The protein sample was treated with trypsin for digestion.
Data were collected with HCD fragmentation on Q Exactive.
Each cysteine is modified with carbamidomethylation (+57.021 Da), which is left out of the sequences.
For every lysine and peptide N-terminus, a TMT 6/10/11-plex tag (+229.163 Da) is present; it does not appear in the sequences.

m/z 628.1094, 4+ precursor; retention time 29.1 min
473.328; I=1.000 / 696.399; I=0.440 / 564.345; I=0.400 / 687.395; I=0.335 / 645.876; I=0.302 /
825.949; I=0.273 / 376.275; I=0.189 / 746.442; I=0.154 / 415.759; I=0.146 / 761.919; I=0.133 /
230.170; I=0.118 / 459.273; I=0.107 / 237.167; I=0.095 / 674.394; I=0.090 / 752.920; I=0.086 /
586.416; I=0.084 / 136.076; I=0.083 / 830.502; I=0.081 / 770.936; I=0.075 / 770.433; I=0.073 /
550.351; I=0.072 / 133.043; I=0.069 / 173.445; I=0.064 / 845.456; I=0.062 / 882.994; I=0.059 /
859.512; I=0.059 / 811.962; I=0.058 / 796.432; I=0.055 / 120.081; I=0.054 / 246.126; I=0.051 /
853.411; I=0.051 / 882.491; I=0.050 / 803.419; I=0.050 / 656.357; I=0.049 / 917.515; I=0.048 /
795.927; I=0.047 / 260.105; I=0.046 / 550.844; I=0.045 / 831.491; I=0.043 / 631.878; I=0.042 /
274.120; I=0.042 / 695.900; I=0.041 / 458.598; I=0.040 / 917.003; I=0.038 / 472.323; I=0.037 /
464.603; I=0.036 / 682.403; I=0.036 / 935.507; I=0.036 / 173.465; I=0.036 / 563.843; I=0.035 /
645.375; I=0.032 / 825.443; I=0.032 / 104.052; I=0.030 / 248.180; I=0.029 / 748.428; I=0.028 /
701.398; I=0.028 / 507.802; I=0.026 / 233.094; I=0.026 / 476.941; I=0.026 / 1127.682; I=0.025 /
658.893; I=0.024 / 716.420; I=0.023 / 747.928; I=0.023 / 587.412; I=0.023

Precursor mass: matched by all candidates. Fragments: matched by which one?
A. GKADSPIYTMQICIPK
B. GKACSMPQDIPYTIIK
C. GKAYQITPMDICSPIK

A - GKADSPIYTMQICIPK.

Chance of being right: 99%
Ions assigned:
m/z 104.052: immonium M
m/z 133.043: immonium C(cam)
m/z 136.076: immonium Y
m/z 230.170: cleaved tag
m/z 233.094: TM internal
m/z 237.167: y2++
m/z 246.126: IC-CO internal
m/z 260.105: MQ internal
m/z 274.120: IC internal
m/z 376.275: y1
m/z 415.759: b4++
m/z 459.273: b5++
m/z 473.328: y2
m/z 507.802: b6++
m/z 564.345: b7++
m/z 586.416: y3
m/z 645.876: b8++
m/z 687.395: b9-H2O++
m/z 696.399: b9++
m/z 746.442: y4
m/z 752.920: b10-H2O++
m/z 761.919: b10++
m/z 825.949: b11++
m/z 882.491: b12++
m/z 882.994: b12++ M+1
m/z 1127.682: b7